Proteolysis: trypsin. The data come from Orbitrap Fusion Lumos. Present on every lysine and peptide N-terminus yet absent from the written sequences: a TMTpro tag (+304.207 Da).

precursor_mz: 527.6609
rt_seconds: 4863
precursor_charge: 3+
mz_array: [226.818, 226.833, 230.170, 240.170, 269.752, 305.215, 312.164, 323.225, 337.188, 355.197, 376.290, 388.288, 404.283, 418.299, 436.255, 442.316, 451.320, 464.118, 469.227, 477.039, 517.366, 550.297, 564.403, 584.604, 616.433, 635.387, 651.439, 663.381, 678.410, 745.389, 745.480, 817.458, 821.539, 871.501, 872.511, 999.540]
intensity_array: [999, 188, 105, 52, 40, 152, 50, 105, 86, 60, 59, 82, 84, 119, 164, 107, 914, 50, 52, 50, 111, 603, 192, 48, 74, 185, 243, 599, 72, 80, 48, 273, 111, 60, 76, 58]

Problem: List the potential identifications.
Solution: MNLPGLSIK
Confidence in the match: confident, 99%
Not ruled out: none

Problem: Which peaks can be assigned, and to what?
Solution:
451.32: y1
564.40: y2
651.44: y3
821.54: y5
436.26: b1
550.30: b2
663.38: b3
817.46: b5
635.39: a3
355.20: int. PGLS
305.22: whole tag

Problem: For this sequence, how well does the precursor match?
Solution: The calculated value is m/z 527.6612, and the resulting error is -0.5 ppm.